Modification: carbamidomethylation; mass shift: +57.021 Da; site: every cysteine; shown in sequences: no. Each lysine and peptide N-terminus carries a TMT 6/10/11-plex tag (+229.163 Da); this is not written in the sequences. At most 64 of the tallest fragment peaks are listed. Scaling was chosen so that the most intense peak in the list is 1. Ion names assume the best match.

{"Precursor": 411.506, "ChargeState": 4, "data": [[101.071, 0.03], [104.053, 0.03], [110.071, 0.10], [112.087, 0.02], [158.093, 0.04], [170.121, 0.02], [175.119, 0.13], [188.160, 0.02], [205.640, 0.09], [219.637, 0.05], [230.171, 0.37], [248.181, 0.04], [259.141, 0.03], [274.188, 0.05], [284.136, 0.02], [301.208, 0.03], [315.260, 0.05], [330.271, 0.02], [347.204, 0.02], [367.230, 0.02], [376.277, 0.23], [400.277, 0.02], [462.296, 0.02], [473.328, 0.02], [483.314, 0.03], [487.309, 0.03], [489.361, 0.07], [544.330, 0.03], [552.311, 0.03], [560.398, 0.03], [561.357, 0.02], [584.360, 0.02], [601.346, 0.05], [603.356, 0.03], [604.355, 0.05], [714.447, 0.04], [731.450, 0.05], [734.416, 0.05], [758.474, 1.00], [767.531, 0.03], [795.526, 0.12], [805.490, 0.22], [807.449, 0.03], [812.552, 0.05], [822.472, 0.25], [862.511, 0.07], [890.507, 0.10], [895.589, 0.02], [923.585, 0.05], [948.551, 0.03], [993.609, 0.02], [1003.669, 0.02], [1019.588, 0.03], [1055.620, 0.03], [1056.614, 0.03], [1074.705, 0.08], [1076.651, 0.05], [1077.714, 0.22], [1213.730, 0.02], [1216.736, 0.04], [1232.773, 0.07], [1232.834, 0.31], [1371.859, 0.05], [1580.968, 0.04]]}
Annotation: 101.071 imm(Q), 110.071 imm(H), 219.637 b2^2, 230.171 tag ion, 301.208 b1, 376.277 y1, 462.296 b4^2, 489.361 y2, 560.398 y3, 767.531 a3, 795.526 b3, 895.589 a4, 923.585 b4
Peptide call: AHKQCALK [0.90]
Modifications: only the fixed ones; Chemical formula: C64[13C]12H130N17[15N]3O17S; Matched intensity: 23%; Bonds covered: 7 of 7; Order taken from the database: none

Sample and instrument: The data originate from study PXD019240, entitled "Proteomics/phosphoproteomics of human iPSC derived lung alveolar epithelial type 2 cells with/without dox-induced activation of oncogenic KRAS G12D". Species sampled: Homo sapiens. Recorded for this sample: strain: iPSC line with NKX2-1 GFP and SFTPC tdTomato reporters; material: iPSC-derived alveolar epithelial type 2 cells; genotype: doxycycline-inducible KRAS G12D in AAVS1; extract: whole proteome; tmt mix: doxycycline vs vehicle. Peptides were produced with trypsin as the protease. The mass spectrometer used for acquisition was Q Exactive HF-X. Peaks come from MaxQuant's processed lists, in which most multiply charged fragments are given as 1+.